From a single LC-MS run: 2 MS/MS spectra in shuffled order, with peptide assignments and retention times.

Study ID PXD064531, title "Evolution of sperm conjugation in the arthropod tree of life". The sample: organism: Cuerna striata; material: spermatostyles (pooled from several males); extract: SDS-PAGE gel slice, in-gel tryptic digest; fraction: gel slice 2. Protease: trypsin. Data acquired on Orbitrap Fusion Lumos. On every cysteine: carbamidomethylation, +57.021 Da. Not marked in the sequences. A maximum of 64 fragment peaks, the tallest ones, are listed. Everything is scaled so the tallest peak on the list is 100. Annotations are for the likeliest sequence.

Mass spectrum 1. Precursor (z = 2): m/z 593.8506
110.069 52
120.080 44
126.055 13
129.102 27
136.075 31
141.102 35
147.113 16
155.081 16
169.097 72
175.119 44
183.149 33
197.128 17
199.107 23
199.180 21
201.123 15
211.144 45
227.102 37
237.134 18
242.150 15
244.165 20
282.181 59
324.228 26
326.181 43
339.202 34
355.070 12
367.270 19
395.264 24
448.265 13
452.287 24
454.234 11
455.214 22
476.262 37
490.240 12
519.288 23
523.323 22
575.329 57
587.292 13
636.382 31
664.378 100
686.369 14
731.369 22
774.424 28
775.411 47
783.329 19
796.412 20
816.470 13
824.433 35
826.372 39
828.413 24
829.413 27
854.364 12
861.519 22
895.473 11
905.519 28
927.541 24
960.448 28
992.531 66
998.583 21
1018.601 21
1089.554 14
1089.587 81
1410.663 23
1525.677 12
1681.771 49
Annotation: 326.181: y3 +HVA, 664.378: y6 +PLQ, 905.519: y8 +LQ, 1018.601: y9 +L, 169.097: b2 +AP, 282.181: b3 +L, 395.264: b4 +L, 523.323: b5 +Q, 861.519: b8 +PLQ, 998.583: b9 +H, 775.411: y7-NH3, 141.102: a2, 367.270: a4, 324.228: internal-PLL, 339.202: internal-LQP, 452.287: internal-PLLQ, 476.262: internal-PLQH, 575.329: internal-PLQHV
Best hit: APLLQPLQHVA
Reliability: 99%
Eluted at 73.6 min

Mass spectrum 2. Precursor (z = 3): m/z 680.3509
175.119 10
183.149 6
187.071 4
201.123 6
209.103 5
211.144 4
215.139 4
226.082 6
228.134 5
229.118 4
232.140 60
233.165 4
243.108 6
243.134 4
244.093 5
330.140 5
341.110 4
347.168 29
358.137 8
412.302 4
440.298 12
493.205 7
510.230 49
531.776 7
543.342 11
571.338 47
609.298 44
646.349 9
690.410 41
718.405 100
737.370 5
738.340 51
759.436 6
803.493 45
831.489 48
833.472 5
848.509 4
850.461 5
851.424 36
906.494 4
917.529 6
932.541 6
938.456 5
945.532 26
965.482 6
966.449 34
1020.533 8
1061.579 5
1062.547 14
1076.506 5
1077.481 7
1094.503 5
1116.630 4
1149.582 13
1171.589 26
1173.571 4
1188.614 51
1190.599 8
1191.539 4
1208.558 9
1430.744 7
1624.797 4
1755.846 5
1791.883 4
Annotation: 175.119: y1 +R, 232.140: y2 +G, 347.168: y3 +N[+0.9840], 510.230: y4 +Y, 609.298: y5 +V, 738.340: y6 +E, 851.424: y7 +L, 966.449: y8 +D, 1094.503: y9 +Q, 1208.558: y10 +N, 440.298: b4, 571.338: b5 +M, 718.405: b6 +F, 831.489: b7 +I, 945.532: b8 +N, 1188.614: b10 +QD, 1430.744: b12 +LE, 330.140: y3-NH3, 493.205: y4-NH3, 1076.506: y9-H2O, 1077.481: y9-NH3, 1171.589: b10-NH3, 412.302: a4, 543.342: a5, 690.410: a6, 803.493: a7, 201.123: internal-DL-CO, 215.139: internal-LE-CO, 228.134: internal-IN, 229.118: internal-DL, 243.108: internal-NQ, 243.134: internal-LE, 244.093: internal-QD, 358.137: internal-NQD
Best hit: RLGIMFINQDLEVYN[+0.9840]GR
Reliability: 99%
Eluted at 96.3 min